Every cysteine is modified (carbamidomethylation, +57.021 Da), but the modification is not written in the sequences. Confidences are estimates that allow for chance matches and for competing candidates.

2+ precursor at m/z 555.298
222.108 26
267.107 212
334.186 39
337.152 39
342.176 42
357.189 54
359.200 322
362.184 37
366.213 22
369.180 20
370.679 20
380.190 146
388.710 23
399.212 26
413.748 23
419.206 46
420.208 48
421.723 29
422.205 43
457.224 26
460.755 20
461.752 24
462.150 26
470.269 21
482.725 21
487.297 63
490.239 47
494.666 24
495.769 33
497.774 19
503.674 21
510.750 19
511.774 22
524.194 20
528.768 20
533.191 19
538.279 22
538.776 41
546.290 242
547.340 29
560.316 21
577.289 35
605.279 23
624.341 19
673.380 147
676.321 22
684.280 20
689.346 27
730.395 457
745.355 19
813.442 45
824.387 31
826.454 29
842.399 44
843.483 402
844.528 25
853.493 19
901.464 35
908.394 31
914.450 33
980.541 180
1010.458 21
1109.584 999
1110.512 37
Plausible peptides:
1. EHLGWKPSR - 0.99
Monoisotopic mass: 1108.5778 Da | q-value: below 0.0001 | Species: Caulobacter vibrioides | Precursor neutral mass: 1108.581 Da | Residues whose order the peaks leave open: P7-R9
Annotated peaks: 1109.58 (precursor) | 730.40 (y6) | 843.48 (y7) | 359.20 (y3) | 546.29 (precursor-H2O++) | 267.11 (b2) | 980.54 (y8) | 673.38 (y5) | 380.19 (b3) | 487.30 (y4) | 357.19 (y6-NH3++) | 419.21 (b4-H2O) | 342.18 (y3-NH3) | 362.18 (b3-H2O) | 826.45 (y7-NH3) | 605.28 (b5-H2O) | 470.27 (y4-NH3)

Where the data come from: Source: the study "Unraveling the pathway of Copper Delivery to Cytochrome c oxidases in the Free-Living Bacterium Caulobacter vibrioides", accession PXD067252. Taxonomy: Caulobacter vibrioides NA1000. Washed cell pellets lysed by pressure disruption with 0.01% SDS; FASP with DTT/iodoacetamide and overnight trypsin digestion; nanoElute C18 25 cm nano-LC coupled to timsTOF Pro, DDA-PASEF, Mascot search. Sample conditions: strain: NA1000; material: whole cells. The digesting enzyme was trypsin. Note that the instrument was timsTOF Pro.